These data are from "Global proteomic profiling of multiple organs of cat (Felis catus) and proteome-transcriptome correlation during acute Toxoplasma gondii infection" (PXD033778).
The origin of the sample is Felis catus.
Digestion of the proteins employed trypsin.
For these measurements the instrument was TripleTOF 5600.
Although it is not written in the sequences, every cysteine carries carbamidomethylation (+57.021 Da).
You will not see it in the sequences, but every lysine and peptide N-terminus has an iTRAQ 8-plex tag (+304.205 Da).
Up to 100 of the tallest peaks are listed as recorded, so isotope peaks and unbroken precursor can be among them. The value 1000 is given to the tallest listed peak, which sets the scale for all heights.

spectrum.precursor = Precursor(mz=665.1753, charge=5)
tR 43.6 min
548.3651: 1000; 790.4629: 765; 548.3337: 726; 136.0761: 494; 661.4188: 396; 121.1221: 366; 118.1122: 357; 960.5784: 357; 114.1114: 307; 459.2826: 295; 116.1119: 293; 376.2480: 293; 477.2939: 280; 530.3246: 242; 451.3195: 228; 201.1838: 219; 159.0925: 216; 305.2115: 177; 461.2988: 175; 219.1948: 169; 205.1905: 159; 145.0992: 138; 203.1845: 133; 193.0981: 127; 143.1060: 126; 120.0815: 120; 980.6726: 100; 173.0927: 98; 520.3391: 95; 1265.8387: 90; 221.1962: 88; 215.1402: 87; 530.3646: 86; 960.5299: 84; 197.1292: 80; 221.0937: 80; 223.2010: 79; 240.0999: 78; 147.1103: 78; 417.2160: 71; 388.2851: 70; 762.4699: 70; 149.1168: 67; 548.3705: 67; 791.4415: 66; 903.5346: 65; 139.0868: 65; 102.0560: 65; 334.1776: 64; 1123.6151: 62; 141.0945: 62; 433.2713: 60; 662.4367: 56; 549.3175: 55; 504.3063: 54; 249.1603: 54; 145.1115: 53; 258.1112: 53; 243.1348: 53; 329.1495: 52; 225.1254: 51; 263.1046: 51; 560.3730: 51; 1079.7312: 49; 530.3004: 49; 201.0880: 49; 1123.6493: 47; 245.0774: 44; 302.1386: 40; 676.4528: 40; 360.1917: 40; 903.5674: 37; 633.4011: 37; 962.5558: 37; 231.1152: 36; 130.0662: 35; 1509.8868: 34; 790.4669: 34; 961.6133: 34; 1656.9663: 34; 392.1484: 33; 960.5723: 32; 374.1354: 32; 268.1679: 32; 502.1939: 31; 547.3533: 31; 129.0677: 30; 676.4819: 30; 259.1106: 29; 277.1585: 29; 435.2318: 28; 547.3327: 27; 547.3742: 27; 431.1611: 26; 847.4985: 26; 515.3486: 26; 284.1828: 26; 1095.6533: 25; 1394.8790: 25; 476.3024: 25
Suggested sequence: ATAIELGYLTAEQFDEWVKPK
Conf.: high, 99%
Chemical formula: C133[13C]21H241N34[15N]3O43; Monoisotopic mass: 3320.8425 Da; Cleavages seen: 16 of 20; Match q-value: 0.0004; From protein: Fumarate hydratase, mitochondrial (FH, A0ABI7WHS5); Organism: Felis catus; Precursor neutral mass: 3320.840 Da; Order not fixed by the main ion series: L9-Q13
Matched peaks:
ion	m/z
imm. E	102.0560
reporter	114.1114
reporter	116.1119
reporter	118.1122
reporter	121.1221
imm. Y	136.0761
imm. W	159.0925
int TA	173.0927
int GY-28	193.0981
int LT-18	197.1292
int AE	201.0880
int LT	215.1402
int GY	221.0937
int IE-18	225.1254
int IE	243.1348
int DE	245.0774
int FD	263.1046
whole tag	305.2115
int LGY	334.1776
b1	376.2480
y1	451.3195
b2-18	459.2826
b2	477.2939
a3	520.3391
b3-18	530.3246
b3	548.3337
y2	548.3705
y5(2+)	633.4011
b4	661.4188
a5	762.4699
b5	790.4629
int EWVK	847.4985
b6	903.5346
b7	960.5723
y3	980.6726
y4	1079.7312
b8	1123.6151
y5	1265.8387
y6	1394.8790
y7	1509.8868
y8	1656.9663